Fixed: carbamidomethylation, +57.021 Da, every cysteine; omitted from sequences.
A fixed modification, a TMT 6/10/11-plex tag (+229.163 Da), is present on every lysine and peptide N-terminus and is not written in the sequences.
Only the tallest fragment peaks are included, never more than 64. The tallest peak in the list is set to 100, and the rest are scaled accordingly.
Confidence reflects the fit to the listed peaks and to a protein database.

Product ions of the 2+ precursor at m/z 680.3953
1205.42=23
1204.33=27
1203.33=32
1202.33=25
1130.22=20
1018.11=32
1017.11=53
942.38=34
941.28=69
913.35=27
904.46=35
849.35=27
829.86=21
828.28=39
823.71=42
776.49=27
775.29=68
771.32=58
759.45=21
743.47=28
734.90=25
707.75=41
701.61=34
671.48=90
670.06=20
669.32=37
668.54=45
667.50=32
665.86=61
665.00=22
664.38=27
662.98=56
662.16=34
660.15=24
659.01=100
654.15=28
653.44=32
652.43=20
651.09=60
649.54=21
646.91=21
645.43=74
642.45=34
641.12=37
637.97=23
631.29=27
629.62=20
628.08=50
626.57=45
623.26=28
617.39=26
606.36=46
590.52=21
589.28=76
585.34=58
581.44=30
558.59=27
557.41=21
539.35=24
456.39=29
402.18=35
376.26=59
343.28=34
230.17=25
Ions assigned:
589.28  y5
775.29  y7 +GE
904.46  y8 +E
343.28  b1 +L
456.39  b2 +L
585.34  b3 +E
642.45  b4 +G
771.32  b5 +E
828.28  b6 +G
941.28  b7 +L
557.41  a3
671.48  precursor-H2O²⁺
776.49  y7 M+1
942.38  b7 M+1
What it could be:
1. LLEGEGLPFR	0.99
PTMs: only the fixed ones | Share of listed intensity explained: 28% | Bond coverage: 7 of 9 | Protein: Proto-oncogene tyrosine-protein kinase receptor Ret (RET, P07949) | Protein positions: 206-215

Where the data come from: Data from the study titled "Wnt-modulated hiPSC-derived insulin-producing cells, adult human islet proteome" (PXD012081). The sample originates from Homo sapiens. Experimental condition: run type: fraction series; material: hiPSC-derived pancreatic endocrine cells and adult pancreatic islets (mixed in TMT pool); extract: basic pH reversed-phase peptide fraction. Digestion was done with trypsin. Fragmentation was carried out by CID, with Orbitrap Fusion as the instrument. Expect fragment mass errors of up to 0.5 m/z.